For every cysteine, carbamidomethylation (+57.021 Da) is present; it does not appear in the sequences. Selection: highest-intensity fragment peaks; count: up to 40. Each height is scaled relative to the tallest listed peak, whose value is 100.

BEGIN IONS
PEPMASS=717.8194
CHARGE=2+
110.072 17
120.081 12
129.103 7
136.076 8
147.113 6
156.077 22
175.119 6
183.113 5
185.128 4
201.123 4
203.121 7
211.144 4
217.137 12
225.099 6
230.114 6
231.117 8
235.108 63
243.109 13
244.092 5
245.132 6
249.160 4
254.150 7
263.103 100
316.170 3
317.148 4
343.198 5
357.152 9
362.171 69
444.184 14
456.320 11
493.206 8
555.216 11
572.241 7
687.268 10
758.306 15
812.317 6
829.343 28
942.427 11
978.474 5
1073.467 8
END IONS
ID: DFVMIAADQSNSH, firm, 99%
Elemental formula: C60H91N17O22S | Precursor mass error: -0.2 ppm | Share of listed intensity explained: 86% | Bonds covered: 11 of 12 | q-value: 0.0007 | Peptide ends: one end was not made by the enzyme
Peak assignments: 110.072 [Imm-H], 120.081 [Imm-F], 156.077 [y1], 185.128 [int(IA)], 203.121 [int(VM-CO)], 217.137 [int(MI-CO)], 225.099 [y2-H2O], 231.117 [int(VM)], 235.108 [a2], 243.109 [y2], 244.092 [int(DQ)], 245.132 [int(MI)], 263.103 [b2], 316.170 [int(MIA)], 357.152 [y3], 362.171 [b3], 444.184 [y4], 493.206 [b4], 555.216 [y5-NH3], 572.241 [y5], 687.268 [y6], 758.306 [y7], 812.317 [y8-NH3], 829.343 [y8], 942.427 [y9], 1073.467 [y10]

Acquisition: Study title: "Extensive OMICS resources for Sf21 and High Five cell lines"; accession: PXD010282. The study covers Spodoptera frugiperda and Trichoplusia ni. The sample: strain: Sf21; material: cells; extract: tryptic peptides, high pH reversed-phase prefractionated; method: MaxQuant Andromeda peak list, HCD FTMS. Enzyme: trypsin. Fragment peaks have been charge-reduced to 1+ wherever their charge could be determined.